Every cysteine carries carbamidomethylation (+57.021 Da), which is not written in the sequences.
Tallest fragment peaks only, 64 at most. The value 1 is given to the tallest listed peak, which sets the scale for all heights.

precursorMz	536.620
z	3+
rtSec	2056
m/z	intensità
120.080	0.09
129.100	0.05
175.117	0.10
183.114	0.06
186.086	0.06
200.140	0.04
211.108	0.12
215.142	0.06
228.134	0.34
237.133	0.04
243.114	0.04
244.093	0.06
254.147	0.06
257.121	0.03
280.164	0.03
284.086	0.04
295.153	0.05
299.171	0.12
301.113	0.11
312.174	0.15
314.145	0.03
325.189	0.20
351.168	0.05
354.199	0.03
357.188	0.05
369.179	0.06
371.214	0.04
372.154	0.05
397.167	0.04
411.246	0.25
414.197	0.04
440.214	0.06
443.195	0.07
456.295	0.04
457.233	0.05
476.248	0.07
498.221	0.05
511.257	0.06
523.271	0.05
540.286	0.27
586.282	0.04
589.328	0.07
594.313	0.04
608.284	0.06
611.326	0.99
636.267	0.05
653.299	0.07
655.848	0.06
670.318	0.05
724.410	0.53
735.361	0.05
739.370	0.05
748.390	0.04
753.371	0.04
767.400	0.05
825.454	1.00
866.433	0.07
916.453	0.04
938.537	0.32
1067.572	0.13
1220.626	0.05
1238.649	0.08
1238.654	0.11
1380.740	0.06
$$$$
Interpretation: LNAAGNELTIAEVHR
Confidence in the match: firm, 99%
Calculated monoisotopic mass: 1606.8427 Da; Explained intensity: 73%; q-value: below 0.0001; Neutral mass: 1606.838 Da; Residues the ladder does not order: L1-N2, G5-N6
Assigned peaks:
175.117,y1
186.086,NA internal
200.140,a2
211.108,b2-17
228.134,b2
237.133,VH internal
244.093,NE internal
295.153,y2-17
299.171,b3
301.113,GNE internal
312.174,y2
314.145,NAAG internal
354.199,y6-17(2+)
411.246,y3
414.197,GNEL internal
523.271,b6-18
540.286,y4
611.326,y5
653.299,b7-17
670.318,b7
724.410,y6
739.370,y14-17(2+)
825.454,y7
866.433,b9-18
938.537,y8
1067.572,y9
1220.626,y11-18
1238.649,y11
1380.740,y13

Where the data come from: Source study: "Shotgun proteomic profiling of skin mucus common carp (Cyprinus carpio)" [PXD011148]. Sample: Cyprinus carpio. Experimental condition: material: skin mucus; treatment: Ichthyophthirius multifiliis exposure by cohabitation; time: 1 day post-exposure; group: exposed 1 day. Proteins were proteolysed with trypsin. Data acquired on TripleTOF 5600.